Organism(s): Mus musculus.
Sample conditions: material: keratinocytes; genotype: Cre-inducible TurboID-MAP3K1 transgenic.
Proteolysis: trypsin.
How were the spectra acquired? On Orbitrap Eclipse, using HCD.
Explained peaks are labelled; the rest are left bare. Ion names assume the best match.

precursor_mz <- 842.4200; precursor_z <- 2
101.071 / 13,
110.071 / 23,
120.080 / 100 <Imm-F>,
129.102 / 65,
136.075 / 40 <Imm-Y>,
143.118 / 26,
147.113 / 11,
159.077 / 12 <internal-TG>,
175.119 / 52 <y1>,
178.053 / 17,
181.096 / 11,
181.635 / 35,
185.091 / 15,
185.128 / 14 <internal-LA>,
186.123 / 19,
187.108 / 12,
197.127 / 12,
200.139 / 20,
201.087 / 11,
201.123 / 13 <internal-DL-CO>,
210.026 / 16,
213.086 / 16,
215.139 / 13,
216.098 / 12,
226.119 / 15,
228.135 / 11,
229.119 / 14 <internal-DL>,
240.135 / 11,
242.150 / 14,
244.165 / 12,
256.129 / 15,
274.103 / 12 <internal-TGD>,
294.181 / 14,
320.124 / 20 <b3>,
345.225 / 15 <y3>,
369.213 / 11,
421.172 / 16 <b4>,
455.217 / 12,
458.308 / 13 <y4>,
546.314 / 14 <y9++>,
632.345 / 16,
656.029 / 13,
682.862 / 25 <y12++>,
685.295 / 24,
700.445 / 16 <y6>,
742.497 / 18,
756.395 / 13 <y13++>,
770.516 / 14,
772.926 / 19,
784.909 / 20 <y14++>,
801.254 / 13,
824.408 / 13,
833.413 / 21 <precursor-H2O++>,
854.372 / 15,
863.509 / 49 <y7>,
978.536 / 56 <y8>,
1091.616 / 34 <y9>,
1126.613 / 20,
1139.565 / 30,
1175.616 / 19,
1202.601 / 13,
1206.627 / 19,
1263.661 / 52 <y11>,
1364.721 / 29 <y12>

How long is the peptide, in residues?
Residue count: 15.

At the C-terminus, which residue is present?
Arginine, R.

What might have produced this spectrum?
DGFTGDLDYNKLAVR, 99%